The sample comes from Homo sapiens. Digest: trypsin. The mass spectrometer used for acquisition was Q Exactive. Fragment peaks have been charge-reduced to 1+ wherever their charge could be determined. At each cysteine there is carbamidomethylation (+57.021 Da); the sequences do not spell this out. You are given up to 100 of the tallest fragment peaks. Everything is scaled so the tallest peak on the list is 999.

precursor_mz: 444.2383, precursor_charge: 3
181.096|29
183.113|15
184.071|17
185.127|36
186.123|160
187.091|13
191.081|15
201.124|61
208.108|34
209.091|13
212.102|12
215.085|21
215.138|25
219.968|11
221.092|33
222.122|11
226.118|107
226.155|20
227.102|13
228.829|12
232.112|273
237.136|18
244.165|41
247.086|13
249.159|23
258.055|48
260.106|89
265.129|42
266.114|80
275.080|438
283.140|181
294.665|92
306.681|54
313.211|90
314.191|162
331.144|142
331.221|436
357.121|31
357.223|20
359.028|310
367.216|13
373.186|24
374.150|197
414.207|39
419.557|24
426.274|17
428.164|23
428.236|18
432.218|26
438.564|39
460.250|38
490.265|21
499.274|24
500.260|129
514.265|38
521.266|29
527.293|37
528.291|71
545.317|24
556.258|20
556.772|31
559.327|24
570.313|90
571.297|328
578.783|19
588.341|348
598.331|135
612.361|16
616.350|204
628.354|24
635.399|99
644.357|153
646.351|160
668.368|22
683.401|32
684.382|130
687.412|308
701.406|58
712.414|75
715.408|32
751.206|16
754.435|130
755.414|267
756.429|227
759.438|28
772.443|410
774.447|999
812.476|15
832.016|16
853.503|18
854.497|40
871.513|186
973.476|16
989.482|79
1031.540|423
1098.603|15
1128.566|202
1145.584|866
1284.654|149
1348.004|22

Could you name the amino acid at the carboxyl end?
Arginine (R)

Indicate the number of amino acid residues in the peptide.
Residues: 12.

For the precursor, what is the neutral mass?
With 1.00728 as the proton mass, (m/z − 1.00728) × 3 = 1329.693 Da.

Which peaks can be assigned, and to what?
331.221: y2 +RR
294.665: y5²⁺ +AAD
701.406: y6 +I
772.443: y7 +A
871.513: y8 +V
1031.540: y9 +C
1145.584: y10 +N
186.123: b2 +GK
313.211: y2-H2O
314.191: y2-NH3
428.236: y3-H2O
499.274: y4-H2O
500.260: y4-NH3
570.313: y5-H2O
571.297: y5-NH3
683.401: y6-H2O
684.382: y6-NH3
754.435: y7-H2O
755.414: y7-NH3
853.503: y8-H2O
1128.566: y10-NH3
283.140: b3-NH3
438.564: prec-NH3³⁺
185.127: internal-AI
232.112: internal-CV-CO
247.086: internal-NC-CO
260.106: internal-CV
275.080: internal-NC
331.144: internal-CVA
374.150: internal-NCV
414.207: internal-AADR

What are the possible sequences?
GKNCVAIAADRR
Reliability: firm, 99%

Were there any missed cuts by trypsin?
2 left uncut: after K2 and R11.

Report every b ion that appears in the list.
b2.